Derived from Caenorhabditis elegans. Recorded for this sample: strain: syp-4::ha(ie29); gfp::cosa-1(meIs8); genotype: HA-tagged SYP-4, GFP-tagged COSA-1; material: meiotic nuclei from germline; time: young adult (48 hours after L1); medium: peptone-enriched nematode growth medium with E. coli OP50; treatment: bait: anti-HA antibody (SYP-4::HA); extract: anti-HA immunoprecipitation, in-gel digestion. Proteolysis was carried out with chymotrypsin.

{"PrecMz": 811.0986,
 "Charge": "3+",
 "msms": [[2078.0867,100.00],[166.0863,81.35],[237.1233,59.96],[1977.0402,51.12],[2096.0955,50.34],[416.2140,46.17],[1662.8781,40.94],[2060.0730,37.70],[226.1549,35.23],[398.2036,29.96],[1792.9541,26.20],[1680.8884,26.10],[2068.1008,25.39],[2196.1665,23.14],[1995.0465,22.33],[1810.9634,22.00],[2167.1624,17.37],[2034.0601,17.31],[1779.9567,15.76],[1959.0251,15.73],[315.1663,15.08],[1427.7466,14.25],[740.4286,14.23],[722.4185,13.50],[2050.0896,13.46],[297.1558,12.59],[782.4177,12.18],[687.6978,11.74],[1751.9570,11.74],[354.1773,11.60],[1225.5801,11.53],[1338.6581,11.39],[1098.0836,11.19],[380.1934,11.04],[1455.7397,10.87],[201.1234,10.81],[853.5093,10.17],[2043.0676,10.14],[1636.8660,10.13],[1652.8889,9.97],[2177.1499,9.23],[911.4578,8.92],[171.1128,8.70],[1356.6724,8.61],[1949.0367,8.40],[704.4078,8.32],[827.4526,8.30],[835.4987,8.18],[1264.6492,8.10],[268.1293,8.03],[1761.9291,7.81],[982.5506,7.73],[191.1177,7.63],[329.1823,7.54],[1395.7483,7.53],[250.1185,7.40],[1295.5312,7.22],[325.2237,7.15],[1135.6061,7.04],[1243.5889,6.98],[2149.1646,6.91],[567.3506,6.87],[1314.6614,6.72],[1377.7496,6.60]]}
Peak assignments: {"166.0863": "y1", "237.1233": "y2", "1135.6061": "y11", "1264.6492": "y12", "315.1663": "b3", "416.2140": "b4", "740.4286": "b7", "853.5093": "b8", "982.5506": "b9", "1810.9634": "b17", "1995.0465": "b19", "2096.0955": "b20", "1098.0836": "b21²⁺", "297.1558": "b3-H2O", "398.2036": "b4-H2O", "722.4185": "b7-H2O", "835.4987": "b8-H2O", "1792.9541": "b17-H2O", "1977.0402": "b19-H2O", "2078.0867": "b20-H2O", "2177.1499": "b21-H2O", "2068.1008": "a20", "171.1128": "int VA", "201.1234": "int TV", "226.1549": "int PK", "325.2237": "int PKV", "567.3506": "int PKVIE"}
Ranked matches:
1. EGKTPKVIENAEGVRTTPSTVAF | 99%
Modifications: none
Chemical formula: C106H175N29O36
Explained intensity: 60%
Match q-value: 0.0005
From protein: Heat shock protein hsp-6 (hsp-6, P11141)
Residues: 49-71
Taxon: Caenorhabditis elegans
Neutral mass: 2430.274 Da